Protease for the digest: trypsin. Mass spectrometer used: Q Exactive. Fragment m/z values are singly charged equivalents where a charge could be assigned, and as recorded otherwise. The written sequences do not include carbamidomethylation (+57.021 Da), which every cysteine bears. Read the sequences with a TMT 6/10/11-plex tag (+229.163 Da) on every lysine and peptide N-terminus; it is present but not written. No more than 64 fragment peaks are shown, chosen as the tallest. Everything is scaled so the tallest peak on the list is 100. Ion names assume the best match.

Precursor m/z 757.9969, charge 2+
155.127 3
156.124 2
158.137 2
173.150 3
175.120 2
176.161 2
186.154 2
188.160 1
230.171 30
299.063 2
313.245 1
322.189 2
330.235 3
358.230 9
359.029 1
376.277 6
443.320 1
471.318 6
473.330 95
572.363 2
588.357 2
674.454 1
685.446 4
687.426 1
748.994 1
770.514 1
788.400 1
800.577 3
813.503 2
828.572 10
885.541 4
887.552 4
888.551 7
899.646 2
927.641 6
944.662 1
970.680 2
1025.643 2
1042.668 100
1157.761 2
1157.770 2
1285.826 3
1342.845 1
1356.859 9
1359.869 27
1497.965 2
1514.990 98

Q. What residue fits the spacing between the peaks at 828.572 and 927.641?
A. The interval measures 99.069 and matches valine (V), residue mass 99.068.

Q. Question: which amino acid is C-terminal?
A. K, lysine.

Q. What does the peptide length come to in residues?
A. The peptide is 7 residues long.

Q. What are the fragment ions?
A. {"1042.668": "b5", "1514.990": "parent", "473.330": "y2", "230.171": "whole tag", "828.572": "b3", "358.230": "b1", "471.318": "b2", "927.641": "b4", "376.277": "y1", "685.446": "LKVD internal", "330.235": "a1", "800.577": "a3", "1157.770": "y6", "588.357": "y3", "572.363": "KVD internal", "899.646": "a4", "1025.643": "b5-NH3", "687.426": "y4", "443.320": "a2", "748.994": "parent-H2O++"}

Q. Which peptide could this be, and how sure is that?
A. QLKVDPK (very strong, 99%)

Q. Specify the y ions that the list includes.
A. y1, y2, y3, y4 and y6.

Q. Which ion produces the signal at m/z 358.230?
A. Assignment for m/z 358.230: b1, i.e. the first residue (Q), charge 1+.

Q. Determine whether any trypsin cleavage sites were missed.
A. 1, C-terminal to K3.

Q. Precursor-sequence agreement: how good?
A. Calculated m/z: 757.9973; error: -0.5 ppm.